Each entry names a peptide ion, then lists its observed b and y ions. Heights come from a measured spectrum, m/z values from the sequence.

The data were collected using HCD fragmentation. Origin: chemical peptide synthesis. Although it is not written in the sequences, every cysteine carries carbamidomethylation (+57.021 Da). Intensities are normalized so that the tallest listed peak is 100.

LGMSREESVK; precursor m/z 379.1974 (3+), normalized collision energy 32
147.113/90[y1] 171.113/9[b2] 246.181/13[y2] 273.147/3[b5^2] 333.213/10[y3]
402.189/1[b7^2] 417.719/10[y7^2] 462.256/4[y4] 483.240/18[y8^2] 511.750/100[y9^2]
545.286/1[b5] 591.298/4[y5] 803.372/1[b7] 834.432/8[y7] 890.404/1[b8]

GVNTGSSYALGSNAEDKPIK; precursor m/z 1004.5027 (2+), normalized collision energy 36
136.074/14[immonium Y] 147.113/21[y1] 157.097/28[b2] 260.197/13[y2] 271.140/29[b3]
357.250/96[y3] 372.188/16[b4] 429.209/6[b5] 485.345/96[y4] 516.241/4[b6]
600.372/25[y5] 603.273/3[b7] 729.414/15[y6] 766.337/3[b8] 800.451/16[y7]
914.494/15[y8] 1001.526/21[y9] 1058.548/100[y10] 1171.632/54[y11] 1242.669/51[y12]
1405.732/20[y13] 1492.764/16[y14] 1579.796/7[y15] 1636.818/14[y16] 1737.865/3[y17]

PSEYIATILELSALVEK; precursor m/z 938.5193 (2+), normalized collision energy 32
147.113/15[y1] 185.092/15[b2] 276.155/14[y2] 314.135/61[b3] 375.224/15[y3]
477.198/100[b4] 559.345/9[y5] 590.282/29[b5] 646.377/16[y6] 661.319/36[b6]
888.504/37[y8] 1001.588/85[y9] 1114.672/25[y10] 1215.719/46[y11] 1286.757/66[y12]
1399.841/12[y13]

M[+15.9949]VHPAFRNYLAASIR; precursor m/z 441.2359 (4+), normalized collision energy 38
175.119/75[y1] 288.203/22[y2] 315.700/2[y6^2] 375.235/71[y3] 384.170/19[b3]
446.272/92[y4] 454.253/5[y8^2] 485.240/27[b8^2] 492.247/3[b13^3] 517.309/100[y5]
566.771/15[b9^2] 605.838/7[y10^2] 623.313/2[b10^2] 630.393/7[y6] 641.357/7[y11^2]
689.883/17[y12^2] 793.457/2[y7] 907.500/4[y8] 969.472/3[b8]

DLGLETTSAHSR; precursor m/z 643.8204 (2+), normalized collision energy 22
175.119/2[y1] 229.118/13[b2] 262.151/13[y2] 286.140/46[b3] 399.224/33[b4]
444.712/8[y8^2] 470.247/16[y4] 501.254/19[y9^2] 528.266/20[b5] 529.765/100[y10^2]
557.279/20[y5] 586.307/29[y11^2] 629.314/8[b6] 658.327/26[y6] 730.362/1[b7]
759.374/59[y7] 817.394/2[b8] 888.417/83[y8] 888.431/83[b9] 1001.501/6[y9]
1025.490/10[b10] 1058.522/28[y10] 1112.522/4[b11]

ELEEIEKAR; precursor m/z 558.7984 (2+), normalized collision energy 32
175.119/19[y1] 243.134/38[b2] 246.156/21[y2] 308.692/9[y5^2] 372.177/14[b3]
373.214/14[y6^2] 374.251/36[y3] 437.735/28[y7^2] 494.277/23[y8^2] 501.219/10[b4]
503.294/83[y4] 614.303/2[b5] 616.378/73[y5] 743.346/1[b6] 745.420/73[y6]
874.463/100[y7] 942.478/1[b8] 987.547/3[y8]